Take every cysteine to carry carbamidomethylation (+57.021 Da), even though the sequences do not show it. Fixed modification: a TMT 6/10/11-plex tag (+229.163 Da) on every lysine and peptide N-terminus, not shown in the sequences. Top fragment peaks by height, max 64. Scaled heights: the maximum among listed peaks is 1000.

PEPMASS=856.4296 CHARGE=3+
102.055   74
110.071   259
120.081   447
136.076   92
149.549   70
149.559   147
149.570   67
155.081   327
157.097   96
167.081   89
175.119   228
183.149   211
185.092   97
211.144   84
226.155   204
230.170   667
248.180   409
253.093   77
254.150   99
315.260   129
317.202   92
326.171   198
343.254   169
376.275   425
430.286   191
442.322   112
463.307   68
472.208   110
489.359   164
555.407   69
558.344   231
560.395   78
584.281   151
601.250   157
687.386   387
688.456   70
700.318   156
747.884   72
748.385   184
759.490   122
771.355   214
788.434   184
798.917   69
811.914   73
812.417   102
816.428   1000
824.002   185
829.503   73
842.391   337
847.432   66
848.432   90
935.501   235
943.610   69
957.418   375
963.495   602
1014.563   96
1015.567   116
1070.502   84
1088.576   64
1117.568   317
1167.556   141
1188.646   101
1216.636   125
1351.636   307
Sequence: SLQEEFPGVPSPLDAAVECHR - 99%
Mods: only the fixed ones
Molecular formula: C109[13C]4H176N29[15N]O36S
Precursor mass error: -0.7 ppm
Matched intensity: 69%
Bonds covered: 17 of 20
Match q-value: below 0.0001
Matched peaks:
102.055   74 "imm E"
110.071   259 "imm H"
120.081   447 "imm F"
136.076   92 "unassigned"
149.549   70 "unassigned"
149.559   147 "unassigned"
149.570   67 "unassigned"
155.081   327 "int(PG)"
157.097   96 "int(GV)"
167.081   89 "int(PS-H2O)"
175.119   228 "y1"
183.149   211 "int(PL-CO)"
185.092   97 "int(PS)"
211.144   84 "int(PL)"
226.155   204 "unassigned"
230.170   667 "whole tag"
248.180   409 "unassigned"
253.093   77 "unassigned"
254.150   99 "int(PGV)"
315.260   129 "unassigned"
317.202   92 "b1"
326.171   198 "int(PLD)"
343.254   169 "unassigned"
376.275   425 "unassigned"
430.286   191 "b2"
442.322   112 "unassigned"
463.307   68 "unassigned"
472.208   110 "y3"
489.359   164 "unassigned"
555.407   69 "unassigned"
558.344   231 "b3"
560.395   78 "unassigned"
584.281   151 "y10^2+"
601.250   157 "y4"
687.386   387 "b4"
688.456   70 "unassigned"
700.318   156 "y5"
747.884   72 "unassigned"
748.385   184 "unassigned"
759.490   122 "unassigned"
771.355   214 "y6"
788.434   184 "a5"
798.917   69 "unassigned"
811.914   73 "unassigned"
812.417   102 "unassigned"
816.428   1000 "b5"
824.002   185 "unassigned"
829.503   73 "unassigned"
842.391   337 "y7"
847.432   66 "unassigned"
848.432   90 "unassigned"
935.501   235 "a6"
943.610   69 "unassigned"
957.418   375 "y8"
963.495   602 "b6"
1014.563   96 "unassigned"
1015.567   116 "unassigned"
1070.502   84 "y9"
1088.576   64 "unassigned"
1117.568   317 "b8"
1167.556   141 "y10"
1188.646   101 "a9"
1216.636   125 "b9"
1351.636   307 "y12"
Probably co-isolated: IVITGDADIDHDQALAQAIK/3 at m/z 855.81, with 376.275 -> y1, 442.322 -> b2, 489.359 -> y2, 555.407 -> b3, 560.395 -> y3, 688.456 -> y4, 759.490 -> y5, 943.610 -> y7, 1014.563 -> b8

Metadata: Taxonomy: Sus scrofa domesticus. The proteins were cleaved with trypsin. Mass spectrometer Orbitrap Fusion, fragmentation HCD.